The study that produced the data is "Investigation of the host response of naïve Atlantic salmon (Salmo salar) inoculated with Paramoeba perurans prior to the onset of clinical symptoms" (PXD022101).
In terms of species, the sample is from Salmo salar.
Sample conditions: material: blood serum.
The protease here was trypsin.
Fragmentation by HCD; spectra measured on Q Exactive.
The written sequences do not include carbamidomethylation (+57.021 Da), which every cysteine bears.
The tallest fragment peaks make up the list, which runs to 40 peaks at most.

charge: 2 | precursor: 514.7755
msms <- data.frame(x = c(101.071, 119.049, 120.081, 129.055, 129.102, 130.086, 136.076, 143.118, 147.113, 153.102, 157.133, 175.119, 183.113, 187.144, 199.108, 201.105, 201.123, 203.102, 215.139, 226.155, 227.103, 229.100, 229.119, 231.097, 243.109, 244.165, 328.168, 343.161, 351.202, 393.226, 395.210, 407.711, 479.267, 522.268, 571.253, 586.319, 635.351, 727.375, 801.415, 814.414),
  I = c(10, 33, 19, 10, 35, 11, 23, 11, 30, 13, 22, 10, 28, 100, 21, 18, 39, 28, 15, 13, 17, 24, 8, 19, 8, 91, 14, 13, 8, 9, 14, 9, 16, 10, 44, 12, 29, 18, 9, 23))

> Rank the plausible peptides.
TLPMVQDPK (prob. 0.98)

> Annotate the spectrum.
  101.071 imm Q
  129.102 y1-H2O
  130.086 y1-NH3
  147.113 y1
  187.144 a2
  215.139 b2
  226.155 y2-H2O
  244.165 y2
  328.168 internal PMV
  343.161 internal VQD
  407.711 y7(2+)
  571.253 internal PMVQD
  586.319 y5
  814.414 y7

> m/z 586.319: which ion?
It is y5 at m/z 586.319: the last 5 residues (VQDPK), charge 1+.

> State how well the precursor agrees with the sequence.
Theoretical m/z 514.7759; mass error -0.7 ppm.

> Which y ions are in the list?
y1, y2, y5 and y7.